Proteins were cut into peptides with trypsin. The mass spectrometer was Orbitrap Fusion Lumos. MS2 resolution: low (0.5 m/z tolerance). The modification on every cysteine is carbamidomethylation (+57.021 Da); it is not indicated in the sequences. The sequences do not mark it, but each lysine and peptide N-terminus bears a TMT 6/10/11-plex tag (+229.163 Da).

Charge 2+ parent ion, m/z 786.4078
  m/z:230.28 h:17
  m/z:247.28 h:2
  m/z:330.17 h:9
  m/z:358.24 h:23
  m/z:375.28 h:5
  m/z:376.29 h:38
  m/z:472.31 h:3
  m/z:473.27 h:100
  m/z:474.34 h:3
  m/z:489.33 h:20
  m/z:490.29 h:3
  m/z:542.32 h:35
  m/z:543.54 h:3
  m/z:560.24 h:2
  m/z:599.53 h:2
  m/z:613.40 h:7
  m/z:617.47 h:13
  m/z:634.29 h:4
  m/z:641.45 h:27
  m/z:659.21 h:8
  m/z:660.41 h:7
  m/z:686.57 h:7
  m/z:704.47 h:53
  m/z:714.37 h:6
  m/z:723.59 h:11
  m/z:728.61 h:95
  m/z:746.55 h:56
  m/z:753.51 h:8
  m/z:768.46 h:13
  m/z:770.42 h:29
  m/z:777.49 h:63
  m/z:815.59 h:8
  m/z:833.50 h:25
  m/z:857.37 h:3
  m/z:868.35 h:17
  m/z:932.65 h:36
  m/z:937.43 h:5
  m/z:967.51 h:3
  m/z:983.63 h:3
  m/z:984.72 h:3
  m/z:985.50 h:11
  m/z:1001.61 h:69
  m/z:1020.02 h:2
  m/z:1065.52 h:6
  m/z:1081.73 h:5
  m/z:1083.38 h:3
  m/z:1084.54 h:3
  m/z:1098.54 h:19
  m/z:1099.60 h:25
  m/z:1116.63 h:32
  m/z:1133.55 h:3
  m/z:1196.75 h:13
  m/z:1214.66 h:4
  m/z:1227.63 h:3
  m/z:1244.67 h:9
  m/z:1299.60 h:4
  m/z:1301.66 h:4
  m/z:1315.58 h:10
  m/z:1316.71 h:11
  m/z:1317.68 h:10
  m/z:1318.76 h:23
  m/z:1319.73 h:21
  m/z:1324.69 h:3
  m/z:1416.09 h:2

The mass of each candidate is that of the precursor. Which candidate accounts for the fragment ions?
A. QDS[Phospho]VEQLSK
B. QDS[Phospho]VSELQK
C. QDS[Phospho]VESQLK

It's C: QDS[Phospho]VESQLK. Ion types: b and y; matched: 10 for A, 10 for B and 13 for C.

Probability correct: 0.99
What each peak is: b(2) (473.27), y(7)-H3PO4 (1001.61), parent-H2O 2+ (777.49), y(4) (704.47), y(1) (376.29), y(6) (932.65), b(3)-H3PO4 (542.32), y(8)-H3PO4 (1116.63), b(5)-H3PO4 (770.42), b(4)-H3PO4 (641.45), y(7) (1099.60), y(5) (833.50), b(1) (358.24), y(2) (489.33), b(8)-H3PO4 (1098.54), b(5) (868.35), y(3) (617.47), b(7)-H3PO4 (985.50), a(1) (330.17), y(5)-H2O (815.59), y(4)-H2O (686.57), b(7)-H2O (1065.52), b(6)-H2O (937.43), y(8) (1214.66), b(6)-H3PO4 (857.37), y(2) M+1 (490.29), b(7) (1083.38), b(2) M+1 (474.34), y(2)-NH3 (472.31)